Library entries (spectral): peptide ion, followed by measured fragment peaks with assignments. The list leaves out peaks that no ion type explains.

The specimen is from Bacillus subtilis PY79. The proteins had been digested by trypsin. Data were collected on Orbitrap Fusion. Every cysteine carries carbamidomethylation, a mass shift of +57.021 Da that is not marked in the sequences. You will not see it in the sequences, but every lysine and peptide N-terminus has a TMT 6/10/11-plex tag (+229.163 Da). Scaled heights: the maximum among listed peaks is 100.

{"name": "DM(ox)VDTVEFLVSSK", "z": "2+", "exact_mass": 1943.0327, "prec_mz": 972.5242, "ms2": {"120.081": [11, "immonium F"], "230.171": [100, "whole tag"], "317.203": [30, "a1"], "345.198": [56, "b1"], "376.277": [43, "y1"], "428.236": [24, "b2-CH4SO"], "463.310": [34, "y2"], "492.235": [12, "b2"], "527.305": [16, "b3-CH4SO"], "532.331": [5, "y3-H2O"], "550.342": [65, "y3"], "563.308": [7, "a3"], "642.332": [92, "b4-CH4SO"], "649.411": [34, "y4"], "706.332": [13, "b4"], "743.380": [40, "b5-CH4SO"], "762.496": [22, "y5"], "789.368": [5, "b5-H2O"], "807.378": [10, "b5"], "842.449": [28, "b6-CH4SO"], "906.446": [6, "b6"], "909.563": [20, "y6"], "1035.491": [12, "b7"], "1038.607": [17, "y7"], "1118.560": [33, "b8-CH4SO"], "1137.676": [14, "y8"], "1182.559": [7, "b8"], "1231.645": [20, "b9-CH4SO"], "1238.722": [12, "y9"], "1330.714": [6, "b10-CH4SO"], "1331.717": [6, "b10-CH4SO iso1"]}}
Confidence: high

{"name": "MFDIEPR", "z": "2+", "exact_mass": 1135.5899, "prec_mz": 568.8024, "ms2": {"102.055": [5, "immonium E"], "120.081": [10, "immonium F"], "175.120": [23, "y1"], "230.171": [48, "whole tag"], "254.162": [3, "y2-H2O"], "255.146": [22, "y2-NH3"], "272.173": [79, "y2"], "333.217": [7, "a1"], "361.212": [13, "b1"], "480.286": [3, "a2"], "508.281": [7, "b2"], "514.300": [27, "y4"], "623.309": [100, "b3"], "708.398": [5, "a4"], "736.394": [23, "b4"], "776.397": [6, "y6"], "837.441": [12, "a5"], "865.436": [28, "b5"], "1136.601": [31, "precursor"]}}
Confidence: high

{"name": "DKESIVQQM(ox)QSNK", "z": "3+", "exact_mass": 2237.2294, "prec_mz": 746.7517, "ms2": {"101.071": [5, "immonium Q"], "230.171": [57, "whole tag"], "345.198": [10, "b1"], "376.277": [38, "y1"], "490.321": [21, "y2"], "577.353": [43, "y3"], "688.387": [17, "y4-NH3"], "705.412": [27, "y4"], "788.450": [31, "y5-CH4SO"], "803.507": [13, "a3"], "831.500": [26, "b3"], "890.538": [31, "a4"], "916.509": [13, "y6-CH4SO"], "918.532": [98, "b4"], "1003.622": [100, "a5"], "1013.610": [11, "b5-H2O"], "1031.618": [96, "b5"], "1044.566": [8, "y7-CH4SO"], "1130.687": [73, "b6"], "1230.749": [15, "a7"], "1258.745": [69, "b7"], "1358.809": [9, "a8"], "1369.781": [5, "b8-NH3"], "1386.803": [29, "b8"], "1469.841": [8, "b9-CH4SO"]}}
Confidence: high

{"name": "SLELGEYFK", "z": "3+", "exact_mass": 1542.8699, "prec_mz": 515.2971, "ms2": {"102.055": [11, "immonium E"], "120.081": [23, "immonium F"], "136.076": [60, "immonium Y"], "230.170": [100, "whole tag"], "317.203": [12, "b1"], "376.276": [71, "y1"], "402.290": [4, "a2"], "430.287": [19, "b2"], "523.345": [70, "y2"], "531.336": [12, "a3"], "559.330": [82, "b3"], "644.421": [4, "a4"], "672.415": [24, "b4"], "686.410": [20, "y3"], "729.437": [44, "b5"], "830.484": [17, "a6"], "858.479": [36, "b6"]}}
Confidence: high